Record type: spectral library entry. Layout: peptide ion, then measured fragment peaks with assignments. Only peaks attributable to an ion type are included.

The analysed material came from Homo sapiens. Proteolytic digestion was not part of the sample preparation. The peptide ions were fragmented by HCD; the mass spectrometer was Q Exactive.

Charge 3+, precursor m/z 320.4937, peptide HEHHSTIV
72.081 87 imm(V)
74.061 9 imm(T)
84.045 13 imm(E-18)
86.097 100 imm(L/I)
102.055 16 imm(E)
110.072 23 imm(H)
118.086 24 y1
271.117 6 b4^2
305.628 5 b5-18^2
314.633 7 b5^2
356.151 20 b6-18^2
365.156 6 b6^2
386.154 4 b3-18
Reliability: fairly confident, 90%

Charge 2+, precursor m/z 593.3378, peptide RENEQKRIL
84.045 7 imm(E-18)
84.081 17 imm(K-17)
86.097 15 imm(L/I)
101.072 4 imm(Q)
102.055 8 imm(E)
112.087 3 imm(R-17)
132.103 3 y1
286.151 8 b2
462.734 15 b7-17^2
471.251 33 b7^2
506.780 3 y8-17^2
519.282 11 b8-17^2
527.793 10 b8^2
529.237 8 b4
584.827 100 prec-17^2
657.442 10 y5
785.390 4 b6
900.533 4 y7
1029.562 7 y8
Reliability: confident, 99%

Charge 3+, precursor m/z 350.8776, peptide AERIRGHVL
84.045 8 imm(E-18)
86.097 100 imm(L/I)
102.055 8 imm(E)
110.072 12 imm(H)
132.102 31 y1
173.092 7 a2
201.087 4 b2
231.170 5 y2
342.201 3 b6^2
357.188 3 b3
402.216 4 b7-17^2
410.730 96 b7^2
451.255 2 b8-18^2
460.265 18 b8^2
683.391 2 b6
Reliability: confident, 99%

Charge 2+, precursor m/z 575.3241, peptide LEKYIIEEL
84.045 10 imm(E-18)
84.081 11 imm(K-17)
86.097 100 imm(L/I)
102.055 22 imm(E)
132.102 52 y1
136.076 10 imm(Y)
215.139 16 a2
243.134 54 b2
261.145 7 y2
371.229 3 b3
372.177 8 y3-18
516.284 5 b4-18
518.334 5 int(KYII)
534.295 10 b4
619.382 4 a5
647.376 19 b5
760.460 9 b6
889.501 11 b7
907.514 7 y7
1018.549 7 b8
Reliability: confident, 99%

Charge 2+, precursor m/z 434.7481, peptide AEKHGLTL
74.061 17 imm(T)
84.045 9 imm(E-18)
84.081 15 imm(K-17)
86.097 100 imm(L/I)
102.055 15 imm(E)
110.072 9 imm(H)
132.102 62 y1
171.112 4 int(GL)
173.092 44 a2
201.087 26 b2
215.139 13 y2-18
233.150 51 y2
308.172 5 int(HGL)
318.677 6 b6^2
334.708 12 y6^2
360.195 20 b7-18^2
369.201 21 b7^2
390.223 8 y7-18^2
399.231 8 y7^2
425.742 22 prec-18^2
448.229 9 b4-18
523.260 8 b5
608.353 8 a6
618.335 5 b6-18
636.345 28 b6
668.409 27 y6
719.390 6 b7-18
720.367 4 b7-17
737.397 12 b7
Reliability: confident, 99%

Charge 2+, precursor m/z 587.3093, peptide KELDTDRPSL
84.045 6 imm(E-18)
84.081 100 imm(K-17)
86.097 41 imm(L/I)
101.108 13 a1
102.055 13 imm(E)
132.102 17 y1
240.134 50 b2-18
241.117 9 b2-17
258.145 14 b2
316.186 8 y3
371.229 11 b3
469.233 5 b4-17
472.290 15 y4
521.757 6 b9^2
578.298 23 prec-18^2
578.797 41 prec-17^2
688.361 31 y6
803.388 34 y7
858.425 6 b7
916.473 76 y8
1027.496 7 y9-18
1045.517 59 y9
Reliability: confident, 99%